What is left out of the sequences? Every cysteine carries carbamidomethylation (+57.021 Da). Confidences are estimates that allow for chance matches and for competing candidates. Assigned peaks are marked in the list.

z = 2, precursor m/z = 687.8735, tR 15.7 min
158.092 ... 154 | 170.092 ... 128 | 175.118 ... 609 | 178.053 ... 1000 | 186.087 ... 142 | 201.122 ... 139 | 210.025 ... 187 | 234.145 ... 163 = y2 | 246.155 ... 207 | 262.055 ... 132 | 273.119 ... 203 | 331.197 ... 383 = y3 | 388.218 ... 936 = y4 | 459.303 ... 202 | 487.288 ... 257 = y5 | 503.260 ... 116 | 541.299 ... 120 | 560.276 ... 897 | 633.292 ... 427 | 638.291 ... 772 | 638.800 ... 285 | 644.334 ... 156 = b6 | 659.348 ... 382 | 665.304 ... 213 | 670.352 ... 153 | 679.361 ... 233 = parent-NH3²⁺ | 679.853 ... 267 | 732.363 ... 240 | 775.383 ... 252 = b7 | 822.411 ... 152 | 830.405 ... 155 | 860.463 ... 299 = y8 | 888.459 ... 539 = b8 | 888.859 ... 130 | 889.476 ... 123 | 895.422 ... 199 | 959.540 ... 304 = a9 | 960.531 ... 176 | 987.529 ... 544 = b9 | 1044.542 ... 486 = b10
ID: RVTTGEMLVGPSK (50%); or RVTTGEMIVGPSK (50%)
The sequence fits with Ile and with Leu.

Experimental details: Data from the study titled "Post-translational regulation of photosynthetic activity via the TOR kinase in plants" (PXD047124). Species sampled: Nicotiana benthamiana. enzyme=trypsin. Run on Q Exactive, fragmented with HCD.